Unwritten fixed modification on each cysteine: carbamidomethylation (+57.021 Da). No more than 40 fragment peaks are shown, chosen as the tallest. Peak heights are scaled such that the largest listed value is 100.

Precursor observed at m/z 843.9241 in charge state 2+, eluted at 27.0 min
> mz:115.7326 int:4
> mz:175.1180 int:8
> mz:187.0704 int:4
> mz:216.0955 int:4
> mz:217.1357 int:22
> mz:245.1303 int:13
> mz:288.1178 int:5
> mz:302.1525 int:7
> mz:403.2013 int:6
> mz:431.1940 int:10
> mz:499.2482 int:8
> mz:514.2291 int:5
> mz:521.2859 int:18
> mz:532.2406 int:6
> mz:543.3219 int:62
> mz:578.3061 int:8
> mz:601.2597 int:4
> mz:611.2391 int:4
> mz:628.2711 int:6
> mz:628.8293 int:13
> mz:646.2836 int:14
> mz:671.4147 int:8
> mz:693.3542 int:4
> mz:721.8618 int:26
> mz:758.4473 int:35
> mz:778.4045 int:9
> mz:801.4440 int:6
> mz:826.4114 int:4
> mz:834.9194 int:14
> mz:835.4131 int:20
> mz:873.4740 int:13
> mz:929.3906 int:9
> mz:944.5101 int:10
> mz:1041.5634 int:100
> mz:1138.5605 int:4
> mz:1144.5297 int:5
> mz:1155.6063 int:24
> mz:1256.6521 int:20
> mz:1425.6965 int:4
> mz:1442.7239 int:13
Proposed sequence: MLGETNPADSKPGTIR
Confidence in the match: almost certain
Mods: none
Calculated mass: 1685.8407 Da
Matched intensity: 95%
Bonds covered: 12 of 15
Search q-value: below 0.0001
Specificity: one end was not made by the enzyme
Peak labels:
1041.5634,y10
543.3219,y5
758.4473,y7
721.8618,y14²⁺
1155.6063,y11
217.1357,a2
1256.6521,y12
835.4131,precursor-NH3²⁺
521.2859,y10²⁺
646.2836,b6
834.9194,precursor-H2O²⁺
628.8293,y12²⁺
245.1303,b2
1442.7239,y14
873.4740,y8
944.5101,y9
431.1940,b4
778.4045,y15²⁺
929.3906,b9
499.2482,int(PADSK)
175.1180,y1
578.3061,y11²⁺
671.4147,y6
302.1525,b3
628.2711,b6-H2O
532.2406,b5
403.2013,a4
1144.5297,b11
288.1178,int(GET)
514.2291,b5-H2O
693.3542,y13²⁺
187.0704,int(GE)
1425.6965,y14-NH3
216.0955,int(TN)

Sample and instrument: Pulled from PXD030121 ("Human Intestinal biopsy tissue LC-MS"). The sample was sourced from Homo sapiens. Experimental condition: material: colon biopsy tissue; clinical group: severe ulcerative colitis; treatment: none (no infliximab history). Digestion enzyme: trypsin. Acquisition: HCD on Orbitrap Exploris 480.